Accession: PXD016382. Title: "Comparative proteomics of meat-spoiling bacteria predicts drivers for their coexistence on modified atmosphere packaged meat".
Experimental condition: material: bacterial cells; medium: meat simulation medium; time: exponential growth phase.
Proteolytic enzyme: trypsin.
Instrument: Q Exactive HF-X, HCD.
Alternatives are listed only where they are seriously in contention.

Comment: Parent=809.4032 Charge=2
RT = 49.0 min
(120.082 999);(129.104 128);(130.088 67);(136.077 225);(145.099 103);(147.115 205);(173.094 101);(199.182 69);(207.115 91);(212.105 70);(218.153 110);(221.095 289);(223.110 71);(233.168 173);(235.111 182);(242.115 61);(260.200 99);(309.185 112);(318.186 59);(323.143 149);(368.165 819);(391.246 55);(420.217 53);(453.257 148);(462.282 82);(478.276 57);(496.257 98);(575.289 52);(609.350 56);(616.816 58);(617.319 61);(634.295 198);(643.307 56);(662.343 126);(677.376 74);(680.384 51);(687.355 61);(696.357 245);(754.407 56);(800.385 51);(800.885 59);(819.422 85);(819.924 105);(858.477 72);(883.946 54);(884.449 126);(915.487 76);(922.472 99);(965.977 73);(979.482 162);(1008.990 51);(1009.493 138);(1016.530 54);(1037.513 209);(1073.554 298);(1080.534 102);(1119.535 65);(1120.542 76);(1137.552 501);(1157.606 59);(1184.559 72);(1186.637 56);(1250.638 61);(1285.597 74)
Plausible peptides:
- YGFIGTGNMAQAM(+15.99)IK (confidence 0.60)
- YGFIGTGNM(+15.99)AQAMIK (confidence 0.35)
Positional isomers that this scan does not fully resolve.
Neutral mass: 1616.792 Da
Matched peaks (best match): imm F = 120.082; b3 = 368.165; y11 = 1137.552; y11-CH4SO = 1073.554; b2 = 221.095; imm Y = 136.077; y1 = 147.115; y9 = 979.482; y1-H2O = 129.104; y10 = 1080.534; y2 = 260.200; y9-CH4SO = 915.487; y11-H2O M+1 = 1120.542; y6 = 677.376; y1-NH3 = 130.088; y11-H2O = 1119.535; y12 = 1250.638; y12-H2O²⁺ M+1 = 617.319; precursor-NH3²⁺ = 800.885; internal GFI = 318.186; y12-H2O²⁺ = 616.816; y4 = 478.276; y12-CH4SO = 1186.637; y10-CH4SO = 1016.530